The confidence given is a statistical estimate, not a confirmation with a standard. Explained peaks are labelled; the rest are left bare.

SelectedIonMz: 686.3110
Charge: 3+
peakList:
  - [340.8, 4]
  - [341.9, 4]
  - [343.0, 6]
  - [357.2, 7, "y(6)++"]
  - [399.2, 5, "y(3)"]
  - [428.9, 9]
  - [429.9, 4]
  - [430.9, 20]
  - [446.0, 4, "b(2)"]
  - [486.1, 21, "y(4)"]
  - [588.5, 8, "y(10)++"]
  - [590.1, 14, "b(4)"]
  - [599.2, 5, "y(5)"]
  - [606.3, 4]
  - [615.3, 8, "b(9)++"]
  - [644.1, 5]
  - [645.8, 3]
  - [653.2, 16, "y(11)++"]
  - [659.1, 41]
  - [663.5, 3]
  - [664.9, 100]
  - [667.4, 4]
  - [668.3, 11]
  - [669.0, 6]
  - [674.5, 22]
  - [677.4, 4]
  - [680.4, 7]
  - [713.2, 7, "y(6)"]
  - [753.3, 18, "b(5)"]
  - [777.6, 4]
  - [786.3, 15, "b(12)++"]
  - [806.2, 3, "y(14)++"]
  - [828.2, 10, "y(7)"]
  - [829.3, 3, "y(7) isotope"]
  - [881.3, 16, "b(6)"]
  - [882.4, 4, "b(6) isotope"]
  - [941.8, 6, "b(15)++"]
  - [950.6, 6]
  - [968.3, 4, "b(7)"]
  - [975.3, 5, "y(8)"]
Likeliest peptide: (tmt)-TDSGYQSNM(ox)DNISSHR
Posterior probability: 99%
Mods: a TMT 6/10/11-plex tag on the N-terminus and oxidation on M9
Elemental formula: C79[13C]4H130N25[15N]O33S
Mass error: -0.3 ppm
Intensity explained: 40%
Backbone bonds with an ion: 12 of 15
Observed mass: 2055.911 Da
Residues whose order the peaks leave open: T1-D2, S3-G4, S14-H15

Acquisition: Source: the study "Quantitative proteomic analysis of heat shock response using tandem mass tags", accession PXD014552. Species sampled: Saccharomyces cerevisiae. Fragment masses are of low resolution, good to about 0.5 m/z.